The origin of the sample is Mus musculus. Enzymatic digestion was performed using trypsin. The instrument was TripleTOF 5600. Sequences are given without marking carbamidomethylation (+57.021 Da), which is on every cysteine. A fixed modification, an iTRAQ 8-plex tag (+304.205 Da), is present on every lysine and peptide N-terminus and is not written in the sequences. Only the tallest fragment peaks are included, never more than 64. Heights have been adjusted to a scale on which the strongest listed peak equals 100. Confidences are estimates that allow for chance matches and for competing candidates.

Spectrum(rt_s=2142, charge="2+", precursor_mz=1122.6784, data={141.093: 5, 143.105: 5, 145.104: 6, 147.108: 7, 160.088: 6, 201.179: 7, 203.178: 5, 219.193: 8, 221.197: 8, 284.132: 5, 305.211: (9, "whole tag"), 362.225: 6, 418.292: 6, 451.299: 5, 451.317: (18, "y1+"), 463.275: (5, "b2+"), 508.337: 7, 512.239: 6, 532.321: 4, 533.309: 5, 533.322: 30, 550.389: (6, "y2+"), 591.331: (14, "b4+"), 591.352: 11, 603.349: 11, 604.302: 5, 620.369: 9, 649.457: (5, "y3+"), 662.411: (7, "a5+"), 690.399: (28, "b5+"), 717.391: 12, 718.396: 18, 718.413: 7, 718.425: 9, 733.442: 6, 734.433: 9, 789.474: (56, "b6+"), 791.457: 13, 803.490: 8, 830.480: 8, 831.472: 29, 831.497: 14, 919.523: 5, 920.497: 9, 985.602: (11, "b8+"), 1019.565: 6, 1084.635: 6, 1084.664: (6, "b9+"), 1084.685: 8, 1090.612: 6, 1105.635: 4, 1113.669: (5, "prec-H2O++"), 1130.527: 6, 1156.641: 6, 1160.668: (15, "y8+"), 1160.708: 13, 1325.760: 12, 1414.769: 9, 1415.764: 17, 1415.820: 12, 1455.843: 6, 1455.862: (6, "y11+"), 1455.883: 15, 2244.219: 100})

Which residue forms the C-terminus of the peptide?
It is lysine (K).

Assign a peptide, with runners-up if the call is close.
GTAGVVPVVPGEVEVVK
Probability correct: 99%
Alternative assignments: none

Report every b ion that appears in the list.
b2, b4, b5, b6, b8 and b9.

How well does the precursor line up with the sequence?
We calculate m/z 1122.6748, so the error is +3.2 ppm.

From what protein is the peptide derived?
Mitogen-activated protein kinase 3 (Mapk3, Q63844), residues 17 to 33.

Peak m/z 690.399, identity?
That's b5+ at m/z 690.399, in other words the first 5 residues (GTAGV), charge 1+.